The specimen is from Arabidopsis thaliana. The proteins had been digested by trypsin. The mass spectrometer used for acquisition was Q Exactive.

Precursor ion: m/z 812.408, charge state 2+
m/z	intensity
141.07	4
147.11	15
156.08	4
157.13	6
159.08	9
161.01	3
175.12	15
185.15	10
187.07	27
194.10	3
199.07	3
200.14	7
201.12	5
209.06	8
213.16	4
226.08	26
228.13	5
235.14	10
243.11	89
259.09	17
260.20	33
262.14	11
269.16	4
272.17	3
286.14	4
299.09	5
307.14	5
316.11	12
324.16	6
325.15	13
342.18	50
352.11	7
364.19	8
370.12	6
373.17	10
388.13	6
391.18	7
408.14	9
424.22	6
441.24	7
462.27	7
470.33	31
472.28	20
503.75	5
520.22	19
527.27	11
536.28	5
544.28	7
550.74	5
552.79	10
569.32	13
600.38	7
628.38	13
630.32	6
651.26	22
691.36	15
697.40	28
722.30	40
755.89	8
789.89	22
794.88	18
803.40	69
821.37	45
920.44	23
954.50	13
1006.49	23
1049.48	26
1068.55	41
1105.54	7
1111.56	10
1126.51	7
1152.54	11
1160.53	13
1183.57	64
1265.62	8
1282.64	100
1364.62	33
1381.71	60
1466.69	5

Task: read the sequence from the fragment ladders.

The neutral mass calculated from the precursor m/z 812.408 and charge 2+ is 1622.801 Da.

y series, read from the C-terminus, beginning at water plus a proton (19.018):
y1 147.11: +128.09 = K
y2 260.20: +113.09 = L/I
y4 472.28: +212.08 = possibly D + P (order not shown)
y5 628.38: +156.10 = R
y7 954.50: +326.12 = a mass that would fit Y + Y
y8 1068.55: +114.05 = N
y9 1183.57: +115.02 = D
y10 1282.64: +99.07 = V
y11 1381.71: +99.07 = V
The last y ion falls 242.10 short of MH+, which corresponds to possibly N + Q (order not shown)

The b ions, taken from the N-terminus, build up from a proton (1.007):
b2 243.11: +242.10 = possibly N + Q (order not shown)
b3 342.18: +99.07 = V
b4 441.24: +99.06 = V
b? 1152.54: +711.30 = an unread stretch
b? 1364.62: +212.08 = possibly D + P (order not shown)
From: last b ion; to: whole peptide (MH+ - H2O); difference: 241.18 = possibly K + L/I (order not shown)

These steps get as far as [gap 242.10]VVDN[gap 326.12]R[gap 212.08]LK, leaving the gaps open. I and L are not distinguished.

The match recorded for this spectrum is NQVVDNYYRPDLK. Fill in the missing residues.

242.10 Da is NQ, whose residues add up to 242.102.
326.12 Da is YY, whose residues add up to 326.127.
212.08 Da is PD, whose residues add up to 212.080.
Its calculated mass is 1622.805 Da, and the precursor gives 1622.801.

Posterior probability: 0.99
Peak labels:
y1	147.11
int QV-CO	200.14
b2-NH3	226.08
int QV	228.13
b2	243.11
y2	260.20
b3-H2O	324.16
b3-NH3	325.15
b3	342.18
b4-NH3	424.22
b4	441.24
y4	472.28
y5	628.38
y11^2	691.36
y7	954.50
y8	1068.55
b9	1152.54
y9	1183.57
y10-NH3	1265.62
y10	1282.64
b11	1364.62
y11	1381.71